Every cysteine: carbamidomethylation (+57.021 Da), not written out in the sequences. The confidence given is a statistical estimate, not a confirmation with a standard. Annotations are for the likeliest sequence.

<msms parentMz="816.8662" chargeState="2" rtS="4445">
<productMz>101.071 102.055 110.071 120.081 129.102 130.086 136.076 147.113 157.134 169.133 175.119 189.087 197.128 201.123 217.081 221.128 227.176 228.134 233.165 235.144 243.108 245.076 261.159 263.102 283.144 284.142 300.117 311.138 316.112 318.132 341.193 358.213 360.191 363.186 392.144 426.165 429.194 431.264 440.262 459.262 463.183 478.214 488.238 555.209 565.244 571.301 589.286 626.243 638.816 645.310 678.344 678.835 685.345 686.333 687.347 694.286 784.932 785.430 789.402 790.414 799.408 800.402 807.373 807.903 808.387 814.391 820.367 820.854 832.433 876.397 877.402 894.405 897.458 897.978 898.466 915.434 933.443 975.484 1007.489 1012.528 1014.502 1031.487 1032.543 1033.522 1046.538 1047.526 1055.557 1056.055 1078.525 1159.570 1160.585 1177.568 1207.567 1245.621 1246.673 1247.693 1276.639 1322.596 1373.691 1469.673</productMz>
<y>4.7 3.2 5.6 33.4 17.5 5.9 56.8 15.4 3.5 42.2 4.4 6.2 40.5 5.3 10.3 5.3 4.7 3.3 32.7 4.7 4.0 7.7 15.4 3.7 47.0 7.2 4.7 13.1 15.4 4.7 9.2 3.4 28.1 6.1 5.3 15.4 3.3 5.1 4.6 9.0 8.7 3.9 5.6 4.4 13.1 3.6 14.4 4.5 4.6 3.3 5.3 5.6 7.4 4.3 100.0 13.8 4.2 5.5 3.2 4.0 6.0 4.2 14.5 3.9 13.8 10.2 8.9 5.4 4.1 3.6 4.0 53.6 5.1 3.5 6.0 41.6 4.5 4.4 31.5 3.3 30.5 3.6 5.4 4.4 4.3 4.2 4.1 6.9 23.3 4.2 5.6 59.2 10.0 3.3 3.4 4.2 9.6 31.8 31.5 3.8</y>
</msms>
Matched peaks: 102.055 = imm E; 120.081 = imm F; 129.102 = y1-H2O; 130.086 = y1-NH3; 136.076 = imm Y; 147.113 = y1; 283.144 = a2; 311.138 = b2; 316.112 = internal-DEA; 363.186 = y3; 392.144 = internal-FDE; 426.165 = b3; 429.194 = internal-DEAL; 463.183 = internal-FDEA; 478.214 = y4; 555.209 = b4; 565.244 = y5; 626.243 = b5; 694.286 = y6; 807.373 = y7; 876.397 = y8-H2O; 877.402 = y8-H2O+i; 894.405 = y8; 1007.489 = y9; 1078.525 = y10; 1207.567 = y11; 1322.596 = y12; 1469.673 = y13
Candidate: YFDEALSLESDSEK - 0.99
Modified residues: none
Molecular formula: C71H105N15O29
Theoretical neutral mass: 1631.7203 Da
Precursor error: -1.5 ppm
Intensity explained: 38%
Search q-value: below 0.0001
Looks chimeric with: FIPVYVTENMVGHK, charge 2, m/z 817.42; its peaks: 261.159 = b2; 341.193 = y3; 358.213 = b3; 440.262 = y4; 571.301 = y5; 685.345 = y6; 814.391 = y7; 915.434 = y8; 1014.502 = y9; 1177.568 = y10; 1276.639 = y11; 1373.691 = y12

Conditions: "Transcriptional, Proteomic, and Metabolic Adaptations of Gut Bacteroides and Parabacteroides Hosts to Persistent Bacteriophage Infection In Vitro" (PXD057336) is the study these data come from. Digestion: trypsin. Tandem mass spectra were obtained on Orbitrap Exploris 480 by means of HCD fragmentation.